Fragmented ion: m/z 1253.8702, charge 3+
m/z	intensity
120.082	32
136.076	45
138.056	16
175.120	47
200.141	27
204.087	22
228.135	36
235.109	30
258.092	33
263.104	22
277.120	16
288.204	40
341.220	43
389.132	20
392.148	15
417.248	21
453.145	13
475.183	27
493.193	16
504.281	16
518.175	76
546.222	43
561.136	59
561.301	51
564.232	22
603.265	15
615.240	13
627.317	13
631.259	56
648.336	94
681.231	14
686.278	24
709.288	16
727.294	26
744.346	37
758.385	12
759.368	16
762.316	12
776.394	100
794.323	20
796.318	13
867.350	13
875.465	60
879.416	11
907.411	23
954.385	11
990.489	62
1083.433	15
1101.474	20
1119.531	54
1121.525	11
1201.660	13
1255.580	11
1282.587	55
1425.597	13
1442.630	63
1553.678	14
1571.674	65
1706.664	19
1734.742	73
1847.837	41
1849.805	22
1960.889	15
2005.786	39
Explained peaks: 175.120 -> y1 | 288.204 -> y2 | 417.248 -> y3 | 504.281 -> y4 | 561.301 -> y5 | 648.336 -> y6 | 776.394 -> y7 | 875.465 -> y8 | 990.489 -> y9 | 1119.531 -> y10 | 1282.587 -> y11 | 1442.630 -> y12 | 1571.674 -> y13 | 1734.742 -> y14 | 1847.837 -> y15 | 1960.889 -> y16 | 263.104 -> b2 | 392.148 -> b3 | 493.193 -> b4 | 564.232 -> b5 | 727.294 -> b6 | 758.385 -> y7-H2O | 759.368 -> y7-NH3 | 1425.597 -> y12-NH3 | 1553.678 -> y13-H2O | 475.183 -> b4-H2O | 546.222 -> b5-H2O | 709.288 -> b6-H2O | 796.318 -> b7-H2O | 867.350 -> b8-H2O | 954.385 -> b9-H2O | 235.109 -> a2 | 200.141 -> VQ-CO internal | 228.135 -> VQ internal | 258.092 -> PC(cam) internal | 277.120 -> FE internal | 389.132 -> PC(cam)M internal | 453.145 -> YEC(cam) internal | 518.175 -> PC(cam)ME internal | 631.259 -> PC(cam)MEI internal | 744.346 -> PC(cam)MEIL internal | 120.082 -> immonium F | 136.076 -> immonium Y
Proposed peptides:
* DFETAYSASFYPC(cam)MEILYEC(cam)YEDVQSGSEIR	99%
Modified residues: carbamidomethylation on C13 and carbamidomethylation on C20
Mass error: +4.0 ppm
Explained intensity: 78%
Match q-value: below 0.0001
Source protein: Ketol-acid reductoisomerase, chloroplastic (At3g58610, Q05758)
Residues: 377-407
Measured neutral mass: 3758.589 Da

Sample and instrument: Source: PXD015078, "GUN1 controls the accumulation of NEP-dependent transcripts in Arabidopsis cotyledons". Organism of origin: Arabidopsis thaliana. The sample: strain: Col-0; genotype: wild type; material: seedlings (cotyledons); treatment: lincomycin; time: 6 days after sowing; extract: soluble protein fraction. Digestion of the proteins employed trypsin. The data come from Q Exactive.